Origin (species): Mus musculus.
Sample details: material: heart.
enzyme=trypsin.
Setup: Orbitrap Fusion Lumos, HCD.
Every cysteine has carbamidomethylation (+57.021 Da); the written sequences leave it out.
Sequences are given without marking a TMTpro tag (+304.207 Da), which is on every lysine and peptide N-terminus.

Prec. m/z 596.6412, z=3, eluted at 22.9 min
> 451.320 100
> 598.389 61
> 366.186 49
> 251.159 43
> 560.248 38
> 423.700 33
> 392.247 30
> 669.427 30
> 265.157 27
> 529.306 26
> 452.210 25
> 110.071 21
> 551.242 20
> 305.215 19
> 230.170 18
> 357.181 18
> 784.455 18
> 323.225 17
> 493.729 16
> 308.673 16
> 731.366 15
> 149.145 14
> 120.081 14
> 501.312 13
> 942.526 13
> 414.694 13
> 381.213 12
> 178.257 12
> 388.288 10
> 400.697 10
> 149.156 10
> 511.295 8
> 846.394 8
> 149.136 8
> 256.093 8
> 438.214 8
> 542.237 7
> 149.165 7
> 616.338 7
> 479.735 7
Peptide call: SHSDN[Deamidated]GTDAFK (confidence 0.99)
Elemental formula: C64[13C]14H120N16[15N]4O27
Monoisotopic mass: 1786.8983 Da
Precursor error: +1.9 ppm
Species: Mus musculus
Neutral mass: 1786.902 Da
Peak annotations: y1 = 451.320, y2 = 598.389, b4++ = 366.186, b8++ = 560.248, b5++ = 423.700, b1 = 392.247, y3 = 669.427, b2++ = 265.157, b2 = 529.306, b6++ = 452.210, imm H = 110.071, b8-H2O++ = 551.242, tag ion = 305.215, b4-H2O++ = 357.181, y4 = 784.455, b7-H2O++ = 493.729, b3++ = 308.673, b4 = 731.366, imm F = 120.081, a2 = 501.312, y6 = 942.526, b5-H2O++ = 414.694, b2-H2O = 511.295, b5 = 846.394, b3 = 616.338